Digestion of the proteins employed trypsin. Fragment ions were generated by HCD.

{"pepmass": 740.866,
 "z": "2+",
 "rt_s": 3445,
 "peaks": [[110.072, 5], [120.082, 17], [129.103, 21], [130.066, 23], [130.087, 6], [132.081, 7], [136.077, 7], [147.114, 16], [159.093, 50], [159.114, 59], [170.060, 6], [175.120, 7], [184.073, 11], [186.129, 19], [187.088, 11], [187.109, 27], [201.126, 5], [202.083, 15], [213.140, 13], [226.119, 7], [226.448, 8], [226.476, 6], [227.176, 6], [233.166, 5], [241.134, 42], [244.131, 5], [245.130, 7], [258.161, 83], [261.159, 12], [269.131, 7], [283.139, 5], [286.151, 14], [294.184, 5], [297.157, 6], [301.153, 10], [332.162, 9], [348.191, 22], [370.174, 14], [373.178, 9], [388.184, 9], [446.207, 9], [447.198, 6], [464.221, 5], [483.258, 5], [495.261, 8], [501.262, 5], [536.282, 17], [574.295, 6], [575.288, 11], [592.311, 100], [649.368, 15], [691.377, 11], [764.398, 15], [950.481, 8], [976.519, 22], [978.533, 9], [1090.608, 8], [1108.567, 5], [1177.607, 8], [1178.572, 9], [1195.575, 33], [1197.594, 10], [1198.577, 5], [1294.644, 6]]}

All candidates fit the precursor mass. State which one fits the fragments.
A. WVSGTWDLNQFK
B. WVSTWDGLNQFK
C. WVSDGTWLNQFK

Choice A, WVSGTWDLNQFK.

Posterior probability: 0.99
Peak annotations: y_1 = 147.114, y_2 = 294.184, y_4 = 536.282, y_5 = 649.368, y_6 = 764.398, y_7 = 950.481, y_10 = 1195.575, y_11 = 1294.644, b_2 = 286.151, y_1-H2O = 129.103, y_1-NH3 = 130.087, a_2 = 258.161, internal VSG-H2O = 226.119, internal VSG = 244.131, imm F = 120.082, imm W = 159.093